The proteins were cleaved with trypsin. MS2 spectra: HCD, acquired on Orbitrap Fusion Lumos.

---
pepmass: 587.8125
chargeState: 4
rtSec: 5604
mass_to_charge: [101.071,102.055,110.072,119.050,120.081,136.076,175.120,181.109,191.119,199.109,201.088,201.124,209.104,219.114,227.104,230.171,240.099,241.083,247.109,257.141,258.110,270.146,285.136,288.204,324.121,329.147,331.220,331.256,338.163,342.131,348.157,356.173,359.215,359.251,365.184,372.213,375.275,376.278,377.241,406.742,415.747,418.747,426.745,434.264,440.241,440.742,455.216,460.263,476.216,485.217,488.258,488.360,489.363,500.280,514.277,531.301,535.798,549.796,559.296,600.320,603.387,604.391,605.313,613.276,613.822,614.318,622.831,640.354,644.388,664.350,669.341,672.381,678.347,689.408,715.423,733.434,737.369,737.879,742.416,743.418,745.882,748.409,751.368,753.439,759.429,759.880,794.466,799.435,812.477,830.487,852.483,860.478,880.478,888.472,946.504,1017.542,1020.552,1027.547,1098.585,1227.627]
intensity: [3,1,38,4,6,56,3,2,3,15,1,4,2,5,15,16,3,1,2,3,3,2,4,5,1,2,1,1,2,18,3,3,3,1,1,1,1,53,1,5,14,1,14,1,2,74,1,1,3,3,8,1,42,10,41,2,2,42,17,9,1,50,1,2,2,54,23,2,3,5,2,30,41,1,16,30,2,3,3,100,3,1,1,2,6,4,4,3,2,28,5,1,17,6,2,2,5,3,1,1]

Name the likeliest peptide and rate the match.
(+229.16)-EEALAHFAEQYPEDLK(+229.16)
Est. probability: 99%

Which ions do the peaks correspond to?
immonium Q 101.071, immonium E 102.055, immonium H 110.072, immonium F 120.081, immonium Y 136.076, internal-AH-CO 181.109, internal-FA-CO 191.119, internal-PE-CO 199.109, internal-EA 201.088, internal-AH 209.104, internal-FA 219.114, internal-PE 227.104, whole tag 230.171, internal-EQ-H2O 240.099, internal-HF-CO 257.141, internal-EQ 258.110, internal-HF 285.136, internal-PED-H2O 324.121, internal-AEQ 329.147, a1 331.220, internal-PED 342.131, internal-FAE 348.157, internal-AHF 356.173, b1 359.215, y1-NH3 359.251, y1 376.278, y5-H2O^2 406.742, y5^2 415.747, b6^2 440.742, internal-PEDL 455.216, a2 460.263, internal-FAEQ 476.216, internal-HFAE 485.217, b2 488.258, y2 489.363, b7^2 514.277, a3 531.301, b8^2 549.796, b3 559.296, y3 604.391, b9-H2O^2 605.313, b9^2 614.318, a4 644.388, b10-H2O^2 669.341, b4 672.381, b10^2 678.347, y4-H2O 715.423, y4 733.434, b5 743.418, b11-NH3^2 751.368, b11^2 759.880, y5-H2O 812.477, y5 830.487, a6 852.483, b6 880.478, b7 1027.547, b8 1098.585, b9 1227.627

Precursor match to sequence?
The computed m/z is 587.8098; the error is therefore +4.6 ppm.

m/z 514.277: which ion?
The signal at m/z 514.277 is annotated b7^2: the first 7 residues (EEALAHF), charge 2+.

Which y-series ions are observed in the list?
y1, y2, y3, y4 and y5.